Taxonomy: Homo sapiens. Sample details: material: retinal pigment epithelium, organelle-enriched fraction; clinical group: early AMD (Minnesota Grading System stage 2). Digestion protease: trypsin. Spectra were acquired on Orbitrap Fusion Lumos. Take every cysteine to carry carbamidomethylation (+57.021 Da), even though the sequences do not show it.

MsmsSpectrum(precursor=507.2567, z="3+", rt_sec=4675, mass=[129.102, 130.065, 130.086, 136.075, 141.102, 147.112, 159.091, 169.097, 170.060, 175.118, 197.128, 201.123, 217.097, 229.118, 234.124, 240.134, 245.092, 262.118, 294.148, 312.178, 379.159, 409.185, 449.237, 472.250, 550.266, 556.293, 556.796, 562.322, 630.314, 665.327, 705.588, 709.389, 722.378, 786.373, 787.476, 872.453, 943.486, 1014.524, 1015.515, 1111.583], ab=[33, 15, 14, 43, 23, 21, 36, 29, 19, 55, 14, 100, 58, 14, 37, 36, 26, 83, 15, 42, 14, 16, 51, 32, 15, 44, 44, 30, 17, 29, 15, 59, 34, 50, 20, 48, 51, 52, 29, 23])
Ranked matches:
- FNFPAAYFIHHR	secure
Mods: none; Precursor error: -2.5 ppm; Share of listed intensity explained: 61%; Bond coverage: 10 of 11; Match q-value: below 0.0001; Taxon: Homo sapiens; Precursor neutral mass: 1518.748 Da; Residues whose order the peaks leave open: F1-N2
Interpreted peaks: 262.118 [b2] | 709.389 [y5] | 175.118 [y1] | 1014.524 [y8] | 943.486 [y7] | 449.237 [y3] | 872.453 [y6] | 556.796 [y9^2 M+1] | 556.293 [y9^2] | 136.075 [imm. Y] | 312.178 [y2] | 234.124 [a2] | 240.134 [int PAA] | 472.250 [y7^2] | 562.322 [y4] | 169.097 [int PA] | 245.092 [b2-NH3] | 141.102 [int PA-CO] | 1111.583 [y9] | 409.185 [b3] | 550.266 [int PAAYF]